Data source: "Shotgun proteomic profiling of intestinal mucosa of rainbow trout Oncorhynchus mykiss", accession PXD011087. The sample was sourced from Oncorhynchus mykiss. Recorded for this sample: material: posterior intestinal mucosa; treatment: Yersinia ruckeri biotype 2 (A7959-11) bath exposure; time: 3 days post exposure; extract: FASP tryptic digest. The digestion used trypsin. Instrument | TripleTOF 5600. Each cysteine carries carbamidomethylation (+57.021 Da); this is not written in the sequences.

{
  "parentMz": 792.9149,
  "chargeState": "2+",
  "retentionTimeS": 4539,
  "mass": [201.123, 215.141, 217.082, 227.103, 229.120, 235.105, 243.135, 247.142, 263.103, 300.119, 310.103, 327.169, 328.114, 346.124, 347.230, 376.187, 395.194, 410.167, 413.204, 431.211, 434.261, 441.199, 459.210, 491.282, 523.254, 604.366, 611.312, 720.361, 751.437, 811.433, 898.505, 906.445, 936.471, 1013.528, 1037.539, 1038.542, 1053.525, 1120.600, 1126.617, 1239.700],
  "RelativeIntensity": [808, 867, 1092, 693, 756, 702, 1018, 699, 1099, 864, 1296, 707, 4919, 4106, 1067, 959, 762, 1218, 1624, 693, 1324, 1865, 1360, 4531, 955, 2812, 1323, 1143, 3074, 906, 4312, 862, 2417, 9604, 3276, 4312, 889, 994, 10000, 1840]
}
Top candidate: ESEIIDFFLGSSLK
Confidence in the match: high, 99%
Modifications: none
Formula: C73H113N15O24
Theoretical neutral mass: 1583.8083 Da
Precursor error: +4.4 ppm
Share of listed intensity explained: 71%
Cleavages seen: 10 of 13
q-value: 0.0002
Neutral mass: 1583.815 Da
Assignments: y3 347.23, y4 434.26, y5 491.28, y6 604.37, y7 751.44, y8 898.51, y9 1013.53, y10 1126.62, y11 1239.70, b2 217.08, b3 346.12, b4 459.21, b3-H2O 328.11, b4-H2O 441.20, a4 431.21, int SL 201.12, int EI-CO 215.14, int ID 229.12, int EI 243.14, int DF 263.10, int IDF 376.19, int IDFF 523.25